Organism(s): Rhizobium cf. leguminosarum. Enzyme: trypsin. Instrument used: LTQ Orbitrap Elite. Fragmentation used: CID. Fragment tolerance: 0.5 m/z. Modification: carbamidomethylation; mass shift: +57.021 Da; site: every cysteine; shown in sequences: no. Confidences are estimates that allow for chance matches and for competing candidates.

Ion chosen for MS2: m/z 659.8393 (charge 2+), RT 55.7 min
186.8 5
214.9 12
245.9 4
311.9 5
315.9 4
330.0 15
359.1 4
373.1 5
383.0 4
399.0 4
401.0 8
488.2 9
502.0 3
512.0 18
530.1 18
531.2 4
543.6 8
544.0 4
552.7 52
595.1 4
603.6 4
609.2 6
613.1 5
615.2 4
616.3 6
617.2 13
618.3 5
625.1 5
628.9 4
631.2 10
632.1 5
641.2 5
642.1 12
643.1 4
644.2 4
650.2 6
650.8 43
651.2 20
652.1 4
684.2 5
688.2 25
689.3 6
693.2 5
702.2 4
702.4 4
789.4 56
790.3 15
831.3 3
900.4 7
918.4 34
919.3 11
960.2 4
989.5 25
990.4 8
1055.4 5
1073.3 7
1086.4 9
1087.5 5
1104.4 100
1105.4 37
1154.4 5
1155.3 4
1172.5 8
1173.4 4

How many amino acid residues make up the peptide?
Peptide length = 12 residues.

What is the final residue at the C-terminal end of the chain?
Lysine (K).

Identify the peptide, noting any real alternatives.
- TLDAETAEEIVK (prob. 0.99)

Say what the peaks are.
245.9 = y2; 359.1 = y3; 488.2 = y4; 617.2 = y5; 688.2 = y6; 789.4 = y7; 918.4 = y8; 989.5 = y9; 1104.4 = y10; 552.7 = y10++; 609.2 = y11++; 214.9 = b2; 330.0 = b3; 401.0 = b4; 530.1 = b5; 631.2 = b6; 702.2 = b7; 831.3 = b8; 960.2 = b9; 1073.3 = b10; 1172.5 = b11; 900.4 = y8-H2O; 1086.4 = y10-H2O; 311.9 = b3-H2O; 383.0 = b4-H2O; 512.0 = b5-H2O; 613.1 = b6-H2O; 684.2 = b7-H2O; 1055.4 = b10-H2O; 1154.4 = b11-H2O; 373.1 = a4; 502.0 = a5; 650.8 = parent-H2O++; 531.2 = b5 M+1; 618.3 = y5 M+1; 632.1 = b6 M+1; 689.3 = y6 M+1; 790.3 = y7 M+1; 919.3 = y8 M+1; 990.4 = y9 M+1; 1105.4 = y10 M+1; 1155.3 = b11-H2O M+1; 1173.4 = b11 M+1